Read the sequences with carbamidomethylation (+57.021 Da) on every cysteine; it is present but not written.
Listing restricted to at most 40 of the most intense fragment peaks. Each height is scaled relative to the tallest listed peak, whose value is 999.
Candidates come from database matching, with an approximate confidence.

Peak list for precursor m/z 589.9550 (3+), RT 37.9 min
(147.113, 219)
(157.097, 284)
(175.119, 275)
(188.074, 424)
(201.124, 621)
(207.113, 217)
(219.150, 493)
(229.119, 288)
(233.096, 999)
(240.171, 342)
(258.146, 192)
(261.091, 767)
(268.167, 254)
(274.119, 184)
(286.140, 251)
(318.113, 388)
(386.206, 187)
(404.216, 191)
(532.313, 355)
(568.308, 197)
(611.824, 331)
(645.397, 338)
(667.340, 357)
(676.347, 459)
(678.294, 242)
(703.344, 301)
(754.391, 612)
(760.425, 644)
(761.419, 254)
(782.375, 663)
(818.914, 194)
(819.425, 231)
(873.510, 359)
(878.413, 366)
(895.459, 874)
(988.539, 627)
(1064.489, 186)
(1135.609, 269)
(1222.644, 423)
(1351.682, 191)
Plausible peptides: {"MEGVESFDIDIKEQK": "99%"}
Modified residues: none
Formula: C76H122N18O28S
Theoretical neutral mass: 1766.8397 Da
Intensity explained: 65%
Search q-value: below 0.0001
Residues the ladder does not order: E13-Q14
Peak identities: 147.113 -> y1; 404.216 -> y3; 532.313 -> y4; 645.397 -> y5; 760.425 -> y6; 873.510 -> y7; 988.539 -> y8; 1135.609 -> y9; 568.308 -> y9^2+; 1222.644 -> y10; 611.824 -> y10^2+; 1351.682 -> y11; 676.347 -> y11^2+; 754.391 -> y13^2+; 818.914 -> y14^2+; 261.091 -> b2; 318.113 -> b3; 258.146 -> y2-NH3; 386.206 -> y3-H2O; 667.340 -> y11-H2O^2+; 233.096 -> a2; 157.097 -> internal GV; 201.124 -> internal VE-CO; 229.119 -> internal VE; 286.140 -> internal EGV

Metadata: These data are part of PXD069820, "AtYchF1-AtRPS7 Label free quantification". The sample was obtained from Arabidopsis thaliana. The sample: material: whole seedlings; time: 11 days old. Protein cleavage by trypsin. Setup: Orbitrap Fusion Lumos, HCD.